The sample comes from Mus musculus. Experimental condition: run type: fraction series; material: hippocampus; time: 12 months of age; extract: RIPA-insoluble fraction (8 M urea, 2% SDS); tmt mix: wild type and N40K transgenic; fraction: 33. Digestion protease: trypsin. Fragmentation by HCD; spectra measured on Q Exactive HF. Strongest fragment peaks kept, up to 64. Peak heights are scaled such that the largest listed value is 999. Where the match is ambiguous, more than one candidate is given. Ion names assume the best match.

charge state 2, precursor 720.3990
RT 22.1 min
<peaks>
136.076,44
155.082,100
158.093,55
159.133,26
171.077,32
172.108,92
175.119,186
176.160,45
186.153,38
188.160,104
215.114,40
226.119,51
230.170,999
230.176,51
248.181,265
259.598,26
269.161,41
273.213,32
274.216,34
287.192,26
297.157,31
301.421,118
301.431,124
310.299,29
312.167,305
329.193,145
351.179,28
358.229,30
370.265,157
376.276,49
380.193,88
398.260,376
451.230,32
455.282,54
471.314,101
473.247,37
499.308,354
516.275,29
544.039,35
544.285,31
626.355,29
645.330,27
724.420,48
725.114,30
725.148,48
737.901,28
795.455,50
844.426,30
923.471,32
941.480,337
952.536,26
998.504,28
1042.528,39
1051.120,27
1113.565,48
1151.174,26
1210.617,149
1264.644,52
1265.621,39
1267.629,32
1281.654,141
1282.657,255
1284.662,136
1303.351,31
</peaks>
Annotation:
- 175.119: y1
- 329.193: y3
- 473.247: y5
- 544.285: y6
- 645.330: y7
- 844.426: y10
- 941.480: y11
- 1042.528: y12
- 1113.565: y13
- 398.260: b2
- 499.308: b3
- 724.420: b6
- 795.455: b7
- 158.093: y1-NH3
- 215.114: y2-NH3
- 312.167: y3-NH3
- 923.471: y11-H2O
- 370.265: a2
- 471.314: a3
- 226.119: int. PGA
- 297.157: int. PGAA
- 230.170: intact tag
Interpretation: [+229.1629]-PATPGAATAGSPGR
Confidence: confident, 99%
Mods: a TMT 6/10/11-plex tag on the N-terminus; Formula: C58[13C]4H103N18[15N]O20; Calculated mass: 1438.7731 Da; Precursor error: +7.2 ppm; Explained intensity: 57%; Precursor neutral mass: 1438.783 Da; Order not fixed by the main ion series: G5-A6, G10-S11, P12-G13